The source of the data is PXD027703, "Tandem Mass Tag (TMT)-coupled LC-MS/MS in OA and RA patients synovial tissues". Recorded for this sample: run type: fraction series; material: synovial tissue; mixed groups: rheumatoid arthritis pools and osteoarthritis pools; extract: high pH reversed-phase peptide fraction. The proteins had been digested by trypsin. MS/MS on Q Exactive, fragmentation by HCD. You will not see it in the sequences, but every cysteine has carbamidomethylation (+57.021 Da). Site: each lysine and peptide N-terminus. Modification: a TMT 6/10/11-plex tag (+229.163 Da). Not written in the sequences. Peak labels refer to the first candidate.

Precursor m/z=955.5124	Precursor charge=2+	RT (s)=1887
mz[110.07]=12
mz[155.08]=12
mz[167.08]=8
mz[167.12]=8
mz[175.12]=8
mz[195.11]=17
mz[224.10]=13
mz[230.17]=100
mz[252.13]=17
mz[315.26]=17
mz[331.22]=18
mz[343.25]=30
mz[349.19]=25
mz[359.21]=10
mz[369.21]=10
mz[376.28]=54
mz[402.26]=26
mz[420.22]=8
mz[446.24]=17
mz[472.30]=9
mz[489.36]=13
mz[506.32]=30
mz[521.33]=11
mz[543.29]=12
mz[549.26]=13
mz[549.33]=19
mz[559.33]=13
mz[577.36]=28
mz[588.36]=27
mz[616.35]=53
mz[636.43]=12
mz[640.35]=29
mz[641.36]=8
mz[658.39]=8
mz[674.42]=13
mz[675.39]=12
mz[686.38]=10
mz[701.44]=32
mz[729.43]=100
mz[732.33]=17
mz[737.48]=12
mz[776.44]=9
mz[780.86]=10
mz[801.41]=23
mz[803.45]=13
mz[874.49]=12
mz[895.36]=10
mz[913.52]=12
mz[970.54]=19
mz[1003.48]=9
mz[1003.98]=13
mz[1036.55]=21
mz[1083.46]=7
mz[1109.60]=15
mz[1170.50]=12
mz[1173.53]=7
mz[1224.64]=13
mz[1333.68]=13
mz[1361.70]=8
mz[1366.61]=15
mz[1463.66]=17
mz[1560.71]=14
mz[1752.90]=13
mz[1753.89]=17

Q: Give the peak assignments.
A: 376.28: y1 +K, 588.36: y3 +PD, 675.39: y4 +S, 776.44: y5 +T, 1036.55: y7 +PY, 1333.68: y10 +PEA, 343.25: b1 +I, 506.32: b2 +Y, 577.36: b3 +A, 803.45: b5 +PE, 874.49: b6 +A, 315.26: a1, 230.17: cleaved tag

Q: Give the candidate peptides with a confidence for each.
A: IYAPEAPYTSPDK
Chance of being right: 90%
Lower-ranked matches: none

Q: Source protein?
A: Sister chromatid cohesion protein PDS5 homolog B (PDS5B, Q9NTI5), residues 90 to 102.

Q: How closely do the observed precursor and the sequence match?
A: The m/z calculates to 955.5192, so the error is -7.1 ppm.